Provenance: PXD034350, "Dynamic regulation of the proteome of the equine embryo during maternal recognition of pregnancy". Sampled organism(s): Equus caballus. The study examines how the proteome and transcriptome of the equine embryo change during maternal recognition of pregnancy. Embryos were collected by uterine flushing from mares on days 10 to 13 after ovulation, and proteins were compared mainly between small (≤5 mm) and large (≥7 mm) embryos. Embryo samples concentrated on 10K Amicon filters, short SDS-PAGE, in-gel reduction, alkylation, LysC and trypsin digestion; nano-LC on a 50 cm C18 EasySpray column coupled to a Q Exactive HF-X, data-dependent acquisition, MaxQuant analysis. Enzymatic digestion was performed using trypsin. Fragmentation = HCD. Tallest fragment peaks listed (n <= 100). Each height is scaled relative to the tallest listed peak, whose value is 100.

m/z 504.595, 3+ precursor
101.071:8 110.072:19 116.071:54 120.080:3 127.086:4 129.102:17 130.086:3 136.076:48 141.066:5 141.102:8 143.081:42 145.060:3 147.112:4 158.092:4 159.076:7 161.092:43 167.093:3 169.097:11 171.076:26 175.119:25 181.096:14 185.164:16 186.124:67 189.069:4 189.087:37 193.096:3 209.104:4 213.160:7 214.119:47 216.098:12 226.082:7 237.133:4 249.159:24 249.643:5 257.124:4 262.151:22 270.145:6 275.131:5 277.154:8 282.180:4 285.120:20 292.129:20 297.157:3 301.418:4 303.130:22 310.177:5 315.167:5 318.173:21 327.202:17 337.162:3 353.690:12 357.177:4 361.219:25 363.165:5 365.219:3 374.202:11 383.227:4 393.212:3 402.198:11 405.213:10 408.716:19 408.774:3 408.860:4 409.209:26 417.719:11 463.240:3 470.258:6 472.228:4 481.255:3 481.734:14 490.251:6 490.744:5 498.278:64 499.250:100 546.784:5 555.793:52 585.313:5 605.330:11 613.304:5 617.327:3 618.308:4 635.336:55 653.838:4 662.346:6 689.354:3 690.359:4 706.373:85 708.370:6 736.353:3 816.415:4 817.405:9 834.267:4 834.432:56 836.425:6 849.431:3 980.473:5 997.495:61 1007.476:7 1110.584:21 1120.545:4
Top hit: STNVIYQAHHVSR
Confidence in the match: 99%
Molecular formula: C65H102N22O20
Monoisotopic mass: 1510.7641 Da
Matched intensity: 79%
Backbone bonds with an ion: 11 of 12
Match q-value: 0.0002
Protein: 3'-phosphoadenosine 5'-phosphosulfate synthase 2 (PAPSS2, A0A3Q2HJZ9)
Order not fixed by the main ion series: S1-T2
Fragment ions: y8(2+) = 499.25 | y6 = 706.37 | internal-NV-28 = 186.12 | y4 = 498.28 | y8 = 997.50 | y7 = 834.43 | y5 = 635.34 | y9(2+) = 555.79 | Imm-Y = 136.08 | internal-NV = 214.12 | a2 = 161.09 | b2 = 189.09 | b2-18 = 171.08 | y7-17(2+) = 409.21 | y1 = 175.12 | y3 = 361.22 | internal-IY-28 = 249.16 | b3 = 303.13 | y2 = 262.15 | y5(2+) = 318.17 | y9 = 1110.58 | b3-18 = 285.12 | internal-YQ = 292.13 | Imm-H = 110.07 | y7-18(2+) = 408.72 | internal-NVI = 327.20 | internal-VI-28 = 185.16 | y6(2+) = 353.69 | internal-TN = 216.10 | b4 = 402.20 | y7(2+) = 417.72 | a4 = 374.20 | y10(2+) = 605.33 | internal-IYQ = 405.21 | y7-17 = 817.41 | Imm-Q = 101.07 | internal-IY = 277.15 | internal-VI = 213.16 | y11(2+) = 662.35 | y8-18(2+) = 490.25 | y9-18(2+) = 546.78 | internal-TNV = 315.17 | internal-YQA = 363.17 | y4(2+) = 249.64 | y8-17 = 980.47 | a3 = 275.13 | y11-17(2+) = 653.84 | y1-17 = 158.09 | internal-HV = 237.13 | internal-AH = 209.10 | y7-18 = 816.42 | y5-17 = 618.31 | y5-18 = 617.33 | y4-17 = 481.26 | internal-TNV-18 = 297.16 | internal-QAH = 337.16